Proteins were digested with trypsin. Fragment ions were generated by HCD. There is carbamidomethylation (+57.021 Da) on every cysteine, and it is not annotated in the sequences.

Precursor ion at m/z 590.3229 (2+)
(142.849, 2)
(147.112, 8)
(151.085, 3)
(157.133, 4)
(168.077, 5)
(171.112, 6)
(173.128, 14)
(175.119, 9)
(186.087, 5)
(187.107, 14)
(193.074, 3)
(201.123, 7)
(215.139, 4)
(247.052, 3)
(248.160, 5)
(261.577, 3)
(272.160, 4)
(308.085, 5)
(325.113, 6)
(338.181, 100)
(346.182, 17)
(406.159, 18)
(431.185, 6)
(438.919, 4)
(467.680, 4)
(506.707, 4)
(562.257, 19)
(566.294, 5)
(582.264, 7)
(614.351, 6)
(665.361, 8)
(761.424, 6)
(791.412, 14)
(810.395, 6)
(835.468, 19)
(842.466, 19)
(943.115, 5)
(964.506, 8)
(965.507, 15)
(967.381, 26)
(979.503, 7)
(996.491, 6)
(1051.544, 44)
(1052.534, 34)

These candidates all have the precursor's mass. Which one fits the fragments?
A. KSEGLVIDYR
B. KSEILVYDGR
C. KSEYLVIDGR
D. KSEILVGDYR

The answer is A, KSEGLVIDYR.

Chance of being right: 0.99
Matched peaks: 175.119 -> y1, 338.181 -> y2, 566.294 -> y4, 665.361 -> y5, 835.468 -> y7, 964.506 -> y8, 1051.544 -> y9, 614.351 -> b6, 842.466 -> b8, 761.424 -> y6-17, 171.112 -> int. GL